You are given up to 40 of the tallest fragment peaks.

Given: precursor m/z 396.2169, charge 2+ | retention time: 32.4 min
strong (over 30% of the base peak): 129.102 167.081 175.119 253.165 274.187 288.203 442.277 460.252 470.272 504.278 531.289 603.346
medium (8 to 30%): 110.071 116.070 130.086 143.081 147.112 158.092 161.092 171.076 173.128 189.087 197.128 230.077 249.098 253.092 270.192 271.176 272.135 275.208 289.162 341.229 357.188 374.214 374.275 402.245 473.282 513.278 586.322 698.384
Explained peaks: y1 +R at 175.119 | y2 +L at 288.203 | y4 +SE at 504.278 | y5 +V at 603.346 | b2 +ST at 189.087 | y1-NH3 at 158.092 | y2-NH3 at 271.176 | y5-NH3 at 586.322 | b2-H2O at 171.076 | a2 at 161.092
Putative peptide: STVSELR (98%)
Modifications: none
Formula: C32H58N10O13
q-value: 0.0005
Protein match: DNA topoisomerase 1 (topA, P9WG49)
Residues: 91-97
Taxon: Mycobacterium tuberculosis
Probable second peptide in the scan: LRAEIDNVKK, charge 3, m/z 395.90; its peaks: y1 at 147.112 | b2 at 270.192 | y2 at 275.208 | b3 at 341.229 | y3 at 374.275 | b4 at 470.272 | b6 at 698.384

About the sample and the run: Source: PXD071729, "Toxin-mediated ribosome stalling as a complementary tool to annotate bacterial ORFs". The sample was sourced from Mycobacterium tuberculosis H37Rv. Peptides were produced with trypsin as the protease. Instrument = Orbitrap Eclipse.